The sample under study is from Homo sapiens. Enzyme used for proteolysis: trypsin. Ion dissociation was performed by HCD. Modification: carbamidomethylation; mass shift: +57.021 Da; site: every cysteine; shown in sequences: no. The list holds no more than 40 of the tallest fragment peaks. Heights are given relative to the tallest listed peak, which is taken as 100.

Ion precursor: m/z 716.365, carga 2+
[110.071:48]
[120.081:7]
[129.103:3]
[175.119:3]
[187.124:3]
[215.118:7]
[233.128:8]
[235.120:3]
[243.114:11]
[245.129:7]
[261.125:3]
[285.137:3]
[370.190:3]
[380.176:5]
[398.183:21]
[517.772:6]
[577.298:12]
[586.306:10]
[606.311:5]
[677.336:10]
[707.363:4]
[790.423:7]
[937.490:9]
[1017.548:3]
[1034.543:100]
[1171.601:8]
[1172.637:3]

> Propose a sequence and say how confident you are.
[+42.0106]-AFHPFIAGPYNR
Estimated confidence: high, 99%

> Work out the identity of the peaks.
110.071 → imm. H
120.081 → imm. F
175.119 → y1
233.128 → a2
235.120 → HP internal
243.114 → b2-H2O
245.129 → PF internal
261.125 → b2
285.137 → FH internal
370.190 → a3
380.176 → b3-H2O
398.183 → b3
517.772 → y9²⁺
586.306 → y10²⁺
677.336 → y6
707.363 → precursor-H2O²⁺
790.423 → y7
937.490 → y8
1034.543 → y9
1171.601 → y10

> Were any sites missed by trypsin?
The peptide contains none.

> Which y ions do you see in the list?
y1, y6, y7, y8, y9 and y10.